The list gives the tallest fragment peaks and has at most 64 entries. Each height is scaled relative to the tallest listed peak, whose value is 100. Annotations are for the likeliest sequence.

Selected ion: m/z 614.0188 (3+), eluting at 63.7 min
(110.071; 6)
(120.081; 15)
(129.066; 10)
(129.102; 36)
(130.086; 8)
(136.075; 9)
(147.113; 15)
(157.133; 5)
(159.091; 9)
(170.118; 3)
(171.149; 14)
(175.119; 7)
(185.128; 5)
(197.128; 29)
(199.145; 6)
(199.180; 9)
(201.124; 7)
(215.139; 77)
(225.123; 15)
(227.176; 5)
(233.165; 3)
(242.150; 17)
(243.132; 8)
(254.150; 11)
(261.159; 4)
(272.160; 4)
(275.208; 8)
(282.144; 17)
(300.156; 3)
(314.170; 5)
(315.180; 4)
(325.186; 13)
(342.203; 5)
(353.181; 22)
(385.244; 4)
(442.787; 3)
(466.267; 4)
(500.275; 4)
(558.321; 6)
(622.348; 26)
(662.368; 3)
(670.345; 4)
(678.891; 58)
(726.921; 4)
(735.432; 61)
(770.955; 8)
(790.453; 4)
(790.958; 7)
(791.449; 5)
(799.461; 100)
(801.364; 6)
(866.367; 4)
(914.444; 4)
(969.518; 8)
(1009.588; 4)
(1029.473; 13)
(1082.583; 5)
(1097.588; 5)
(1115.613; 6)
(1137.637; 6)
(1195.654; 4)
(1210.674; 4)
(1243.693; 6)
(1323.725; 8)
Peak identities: 147.11 (y1 +K); 275.21 (y2 +K); 558.32 (y8 2+); 1243.69 (y9 +Q); 622.35 (y9 2+); 678.89 (y10 2+ +L); 735.43 (y11 2+ +L); 770.96 (y12 2+ +A); 799.46 (y13 2+ +G); 243.13 (b2 +EI); 300.16 (b3 +G); 129.10 (y1-H2O); 130.09 (y1-NH3); 726.92 (y11-NH3 2+); 790.45 (y13-H2O 2+); 225.12 (b2-H2O); 282.14 (b3-H2O); 353.18 (b4-H2O); 466.27 (b5-H2O); 215.14 (a2); 272.16 (a3); 129.07 (GA internal); 157.13 (AL-CO internal); 185.13 (AL internal); 199.18 (LL-CO internal); 227.18 (LL internal); 242.15 (LQ internal); 315.18 (WK internal); 159.09 (Imm-W); 790.96 (y13-H2O 2+ 13C)
Match: EIGALLQQLREQWKK
Match probability: 0.99
Also possible: none
Mods: none
Elemental formula: C83H138N24O23
Calculated mass: 1839.0367 Da
Mass error: -1.1 ppm
Bond coverage: 8 of 14
Neutral mass: 1839.035 Da
Order not shown by the fragments: E1-I2, Q8-W13

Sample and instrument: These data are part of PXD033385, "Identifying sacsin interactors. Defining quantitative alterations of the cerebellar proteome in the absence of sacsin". Species in the dataset: Homo sapiens and Mus musculus. Experimental condition: strain: C57BL/6; material: cerebellum; genotype: wild type; extract: whole tissue lysate (8 M urea); method: Orbitrap Exploris 480. Enzyme: trypsin. Fragmented using HCD.